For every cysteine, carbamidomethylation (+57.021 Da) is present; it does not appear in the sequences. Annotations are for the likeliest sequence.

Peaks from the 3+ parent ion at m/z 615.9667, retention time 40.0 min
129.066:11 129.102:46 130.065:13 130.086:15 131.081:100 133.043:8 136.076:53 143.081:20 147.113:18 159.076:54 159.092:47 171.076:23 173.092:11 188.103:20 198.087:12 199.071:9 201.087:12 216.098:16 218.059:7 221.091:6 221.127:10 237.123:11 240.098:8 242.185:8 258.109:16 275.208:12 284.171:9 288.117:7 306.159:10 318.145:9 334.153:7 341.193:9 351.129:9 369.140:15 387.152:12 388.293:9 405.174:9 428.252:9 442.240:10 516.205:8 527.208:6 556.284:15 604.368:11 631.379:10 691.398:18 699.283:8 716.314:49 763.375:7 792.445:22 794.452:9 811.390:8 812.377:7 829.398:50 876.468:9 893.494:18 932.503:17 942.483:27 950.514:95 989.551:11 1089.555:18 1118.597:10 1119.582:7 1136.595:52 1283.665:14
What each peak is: {"147.113": "y1 +K", "275.208": "y2 +K", "388.293": "y3 +L", "604.368": "y5 +SE", "691.398": "y6 +S", "792.445": "y7 +T", "893.494": "y8 +T", "950.514": "y9 +G", "1136.595": "y10 +W", "1283.665": "y11 +F", "159.076": "b2 +SA", "288.117": "b3 +E", "129.102": "y1-H2O", "130.086": "y1-NH3", "876.468": "y8-NH3", "932.503": "y9-H2O", "131.081": "a2", "173.092": "internal-AE-CO", "201.087": "internal-AE", "242.185": "internal-LK", "306.159": "internal-FW-CO", "334.153": "internal-FW", "159.092": "immonium W"}
Potential peptides:
- SAESSTFWGTTSSELKK	99%
Modified residues: none
Chemical formula: C80H124N20O30
Mass error: -0.5 ppm
Share of listed intensity explained: 51%
Bonds covered: 12 of 16

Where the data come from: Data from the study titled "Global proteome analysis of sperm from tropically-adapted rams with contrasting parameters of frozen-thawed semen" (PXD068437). Derived from Ovis aries. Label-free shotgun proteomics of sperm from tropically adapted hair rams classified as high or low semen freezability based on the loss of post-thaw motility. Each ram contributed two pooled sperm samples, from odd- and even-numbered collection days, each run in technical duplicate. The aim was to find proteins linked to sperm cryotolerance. The proteins had been digested by trypsin. The experiment used Q Exactive Plus as its mass spectrometer.